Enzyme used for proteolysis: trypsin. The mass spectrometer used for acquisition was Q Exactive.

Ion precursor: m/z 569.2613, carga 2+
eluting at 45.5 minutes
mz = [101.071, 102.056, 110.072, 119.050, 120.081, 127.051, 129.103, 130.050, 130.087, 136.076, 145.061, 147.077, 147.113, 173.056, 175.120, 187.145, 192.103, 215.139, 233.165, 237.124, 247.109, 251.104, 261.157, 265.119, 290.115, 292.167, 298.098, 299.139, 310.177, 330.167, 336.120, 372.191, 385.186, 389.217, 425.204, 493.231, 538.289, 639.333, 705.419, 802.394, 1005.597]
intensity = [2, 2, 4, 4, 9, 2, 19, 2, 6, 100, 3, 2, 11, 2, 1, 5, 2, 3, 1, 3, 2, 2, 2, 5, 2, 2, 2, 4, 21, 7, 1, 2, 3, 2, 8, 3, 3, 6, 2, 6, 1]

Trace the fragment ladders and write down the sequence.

A precursor at m/z 569.2613 with charge 2+ means a neutral mass of 1136.508 Da.

The y series goes from the C-terminus, and its starting value is water plus a proton (19.018):
y1 147.113: +128.095 = K
y2 310.177: +163.064 = Y
y3 425.204: +115.027 = D
y4 538.289: +113.085 = L/I
y5 639.333: +101.044 = T
y6 802.394: +163.061 = Y
The gap from the last y ion to the whole peptide (MH+) is 335.12, which corresponds to unidentified residues

b series (read from the N-terminus; start 1.007, a proton):
b2 173.056: +172.049 = a gap, perhaps D + G
b3 336.120: +163.064 = Y

That gives [172.049]YYTLDYK; these steps do not settle the rest. Read L as L or I.

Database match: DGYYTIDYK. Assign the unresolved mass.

DG weighs 172.048, for the gap of 172.049.
The peptide's calculated mass is 1136.503 Da.

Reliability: secure
Peak identities: 136.076 (imm. Y) | 310.177 (y2) | 129.103 (y1-H2O) | 147.113 (y1) | 425.204 (y3) | 330.167 (internal TID) | 130.087 (y1-NH3) | 802.394 (y6) | 639.333 (y5) | 265.119 (internal YT) | 187.145 (internal TI-CO) | 237.124 (internal YT-CO) | 493.231 (internal YTID) | 145.061 (a2) | 538.289 (y4) | 215.139 (internal TI) | 173.056 (b2) | 292.167 (y2-H2O) | 247.109 (internal YT-H2O) | 336.120 (b3)